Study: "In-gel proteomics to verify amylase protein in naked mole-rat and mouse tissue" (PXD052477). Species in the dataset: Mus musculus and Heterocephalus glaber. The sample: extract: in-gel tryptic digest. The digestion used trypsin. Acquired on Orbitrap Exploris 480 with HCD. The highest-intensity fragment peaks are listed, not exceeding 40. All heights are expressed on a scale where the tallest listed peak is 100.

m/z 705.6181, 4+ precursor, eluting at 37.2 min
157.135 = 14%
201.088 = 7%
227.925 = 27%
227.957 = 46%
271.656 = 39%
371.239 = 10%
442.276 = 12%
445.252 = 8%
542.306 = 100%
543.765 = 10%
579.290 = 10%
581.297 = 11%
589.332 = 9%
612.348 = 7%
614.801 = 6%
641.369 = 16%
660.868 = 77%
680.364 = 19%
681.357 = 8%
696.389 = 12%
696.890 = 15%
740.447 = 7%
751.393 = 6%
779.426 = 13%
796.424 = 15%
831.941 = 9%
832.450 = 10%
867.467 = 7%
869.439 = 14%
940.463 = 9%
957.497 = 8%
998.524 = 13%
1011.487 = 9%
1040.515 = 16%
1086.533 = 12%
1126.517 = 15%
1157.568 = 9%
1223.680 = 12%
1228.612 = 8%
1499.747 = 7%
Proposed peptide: ALDTLKGEEEAAAEAPPKEEVVPGNVR
Estimated probability: 90%
Lower-ranked matches: none found
Modifications: none; Monoisotopic mass: 2818.4349 Da; Mass error: +3.0 ppm; Explained intensity: 74%; Bond coverage: 12 of 26; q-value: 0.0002; Neutral mass: 2818.443 Da; Order not fixed by the main ion series: A1-E9, A13-E14, P17-K18, G24-R27
Labelled peaks:
157.135 = 14% (a2)
201.088 = 7% (internal-EA)
227.925 = 27% (?)
227.957 = 46% (?)
271.656 = 39% (y5^2+)
371.239 = 10% (?)
442.276 = 12% (?)
445.252 = 8% (y4)
542.306 = 100% (y5)
543.765 = 10% (b10^2+)
579.290 = 10% (b11^2+)
581.297 = 11% (internal-PPKEE)
589.332 = 9% (?)
612.348 = 7% (y11^2+)
614.801 = 6% (b12^2+)
641.369 = 16% (y6)
660.868 = 77% (y12^2+)
680.364 = 19% (internal-PPKEEV)
681.357 = 8% (?)
696.389 = 12% (y13^2+)
696.890 = 15% (y13^2+ isotope)
740.447 = 7% (y7)
751.393 = 6% (?)
779.426 = 13% (?)
796.424 = 15% (y15^2+)
831.941 = 9% (y16^2+)
832.450 = 10% (y16^2+ isotope)
867.467 = 7% (y17^2+)
869.439 = 14% (?)
940.463 = 9% (b9-17)
957.497 = 8% (b9)
998.524 = 13% (y9)
1011.487 = 9% (?)
1040.515 = 16% (b20^2+)
1086.533 = 12% (b10)
1126.517 = 15% (?)
1157.568 = 9% (b11)
1223.680 = 12% (y11)
1228.612 = 8% (b12)
1499.747 = 7% (b15)